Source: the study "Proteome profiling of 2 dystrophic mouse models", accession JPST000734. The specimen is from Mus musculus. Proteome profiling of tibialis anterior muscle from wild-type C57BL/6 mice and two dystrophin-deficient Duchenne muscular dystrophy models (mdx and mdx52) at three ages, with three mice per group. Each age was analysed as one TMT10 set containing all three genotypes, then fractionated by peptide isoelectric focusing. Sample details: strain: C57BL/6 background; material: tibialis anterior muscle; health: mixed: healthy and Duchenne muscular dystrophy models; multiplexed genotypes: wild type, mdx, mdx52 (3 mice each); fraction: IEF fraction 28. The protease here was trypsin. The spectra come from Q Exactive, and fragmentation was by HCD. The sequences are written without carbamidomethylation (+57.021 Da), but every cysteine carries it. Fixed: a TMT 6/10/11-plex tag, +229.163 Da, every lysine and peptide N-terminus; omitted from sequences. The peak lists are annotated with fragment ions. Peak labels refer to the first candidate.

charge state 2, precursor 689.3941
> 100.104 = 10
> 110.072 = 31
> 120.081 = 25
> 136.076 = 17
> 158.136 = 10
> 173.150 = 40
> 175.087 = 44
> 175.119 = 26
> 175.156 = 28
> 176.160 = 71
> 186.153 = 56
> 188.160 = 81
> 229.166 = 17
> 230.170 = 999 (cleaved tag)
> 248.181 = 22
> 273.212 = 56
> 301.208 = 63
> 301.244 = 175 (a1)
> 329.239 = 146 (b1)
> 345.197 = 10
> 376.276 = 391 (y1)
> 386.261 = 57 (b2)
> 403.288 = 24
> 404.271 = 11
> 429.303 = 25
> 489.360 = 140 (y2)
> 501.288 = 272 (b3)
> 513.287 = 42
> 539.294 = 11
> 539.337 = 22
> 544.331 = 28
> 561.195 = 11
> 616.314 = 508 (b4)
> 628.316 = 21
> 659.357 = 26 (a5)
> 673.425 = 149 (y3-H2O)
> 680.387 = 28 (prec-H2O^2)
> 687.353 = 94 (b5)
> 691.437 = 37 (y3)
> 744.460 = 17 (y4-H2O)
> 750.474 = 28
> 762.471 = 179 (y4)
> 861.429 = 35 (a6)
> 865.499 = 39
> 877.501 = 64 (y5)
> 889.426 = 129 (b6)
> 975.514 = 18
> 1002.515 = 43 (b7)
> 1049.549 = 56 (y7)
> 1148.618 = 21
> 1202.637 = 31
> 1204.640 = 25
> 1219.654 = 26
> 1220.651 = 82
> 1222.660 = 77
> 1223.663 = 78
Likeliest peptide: VGDDAW(+15.99)IK
Conf.: 90%
Modified residues: oxidation on W6 | Elemental formula: C57[13C]8H102N12[15N]2O18 | Monoisotopic mass: 1376.7706 Da | Mass error: +2.2 ppm | Protein: Titin (Ttn, A2ASS6) | Protein positions: 22503-22510 | Protein's organism: Mus musculus | Observed mass: 1376.774 Da